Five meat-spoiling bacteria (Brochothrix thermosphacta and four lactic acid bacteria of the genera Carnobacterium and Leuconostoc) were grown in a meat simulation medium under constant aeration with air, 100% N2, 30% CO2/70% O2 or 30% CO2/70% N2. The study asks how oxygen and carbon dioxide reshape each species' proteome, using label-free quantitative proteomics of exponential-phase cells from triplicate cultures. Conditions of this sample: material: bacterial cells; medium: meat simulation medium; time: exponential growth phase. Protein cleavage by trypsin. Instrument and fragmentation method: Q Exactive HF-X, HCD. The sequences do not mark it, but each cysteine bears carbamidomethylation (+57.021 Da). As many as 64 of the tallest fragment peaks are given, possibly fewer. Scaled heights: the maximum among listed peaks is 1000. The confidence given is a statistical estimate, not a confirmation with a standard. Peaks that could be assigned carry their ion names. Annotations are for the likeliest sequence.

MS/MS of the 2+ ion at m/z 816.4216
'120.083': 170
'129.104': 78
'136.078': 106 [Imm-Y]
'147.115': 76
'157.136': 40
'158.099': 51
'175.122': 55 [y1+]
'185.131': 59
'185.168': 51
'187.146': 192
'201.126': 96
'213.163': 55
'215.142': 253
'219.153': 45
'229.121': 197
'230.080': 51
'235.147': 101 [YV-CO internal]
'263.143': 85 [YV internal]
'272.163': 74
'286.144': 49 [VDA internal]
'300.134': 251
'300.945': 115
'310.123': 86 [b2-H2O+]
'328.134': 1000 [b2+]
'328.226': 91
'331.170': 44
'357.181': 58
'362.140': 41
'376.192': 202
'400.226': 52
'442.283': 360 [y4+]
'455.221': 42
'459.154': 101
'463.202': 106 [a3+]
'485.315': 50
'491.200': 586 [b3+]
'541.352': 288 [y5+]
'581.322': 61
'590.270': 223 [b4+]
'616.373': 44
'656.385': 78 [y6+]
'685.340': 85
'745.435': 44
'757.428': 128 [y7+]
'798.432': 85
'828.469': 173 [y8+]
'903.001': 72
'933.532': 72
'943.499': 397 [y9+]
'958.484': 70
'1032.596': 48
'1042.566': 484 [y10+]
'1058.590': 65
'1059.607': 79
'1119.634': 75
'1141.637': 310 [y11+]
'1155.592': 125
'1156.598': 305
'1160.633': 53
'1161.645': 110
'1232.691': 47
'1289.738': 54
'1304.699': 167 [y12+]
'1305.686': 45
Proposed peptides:
- [Delta:H(2)C(2)]-DWYVVDATDVPLGR | 0.85
- anything else | 0.15
Modified residues: an acetaldehyde adduct on the N-terminus; Backbone bonds with an ion: 10 of 13; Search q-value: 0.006; Protein: Large ribosomal subunit protein uL13 (rplM, A0A1D2KUI6); Residues: 15-28; Species: Brochothrix thermosphacta; Order not shown by the fragments: D1-W2, P11-G13